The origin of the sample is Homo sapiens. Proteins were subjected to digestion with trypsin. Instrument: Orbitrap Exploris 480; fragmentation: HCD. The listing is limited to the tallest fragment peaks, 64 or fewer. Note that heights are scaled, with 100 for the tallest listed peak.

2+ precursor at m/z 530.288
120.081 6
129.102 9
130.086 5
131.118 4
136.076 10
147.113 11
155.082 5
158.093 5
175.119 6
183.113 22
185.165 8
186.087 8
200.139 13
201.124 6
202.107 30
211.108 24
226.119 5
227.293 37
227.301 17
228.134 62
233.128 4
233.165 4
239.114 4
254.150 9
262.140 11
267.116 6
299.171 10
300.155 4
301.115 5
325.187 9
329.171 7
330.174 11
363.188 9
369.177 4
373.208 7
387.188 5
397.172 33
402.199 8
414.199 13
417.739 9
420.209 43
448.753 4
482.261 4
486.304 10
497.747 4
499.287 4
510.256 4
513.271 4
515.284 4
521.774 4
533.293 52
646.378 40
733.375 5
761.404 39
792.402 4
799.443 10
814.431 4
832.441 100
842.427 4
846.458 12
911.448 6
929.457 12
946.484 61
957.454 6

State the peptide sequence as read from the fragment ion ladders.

Given a precursor m/z of 530.288 and a charge of 2+, the neutral mass equals 1058.561 Da.

y ions: C-terminus first, starting mass water plus a proton (19.018):
y1 147.113: +128.095 = K
y2 262.140: +115.027 = D
y3 363.188: +101.048 = T
y4 420.209: +57.021 = G
y5 533.293: +113.084 = L/I
y6 646.378: +113.085 = L/I
y7 761.404: +115.026 = D
y8 832.441: +71.037 = A
y9 946.484: +114.043 = N
From the final y ion to the full peptide (MH+): 113.08 = L/I

b-ion ladder, read starting at the N-terminus, from a single proton (1.007):
b2 228.134: +227.127 = perhaps A + R, or L/I + N, or Q + V (order unknown)
b3 299.171: +71.037 = A
b4 414.199: +115.028 = D

The peptide matched here is LNADILGTDK; its mass is calculated as 1058.561 Da. The ladders do not distinguish L from I.

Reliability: secure, 99%
Fragment ions:
y1 147.113
y2 262.140
y3 363.188
y4 420.209
y5 533.293
y6 646.378
y7 761.404
y8 832.441
y9 946.484
b2 228.134
b3 299.171
b4 414.199
y1-H2O 129.102
y1-NH3 130.086
y4-H2O 402.199
y5-H2O 515.284
y8-H2O 814.431
y9-NH3 929.457
b2-NH3 211.108
b4-NH3 397.172
b5-NH3 510.256
a2 200.139
precursor-NH3²⁺ 521.774
int. NA-CO 158.093
int. NA 186.087
int. ADI 300.155
int. NAD 301.115
int. LGTD 387.188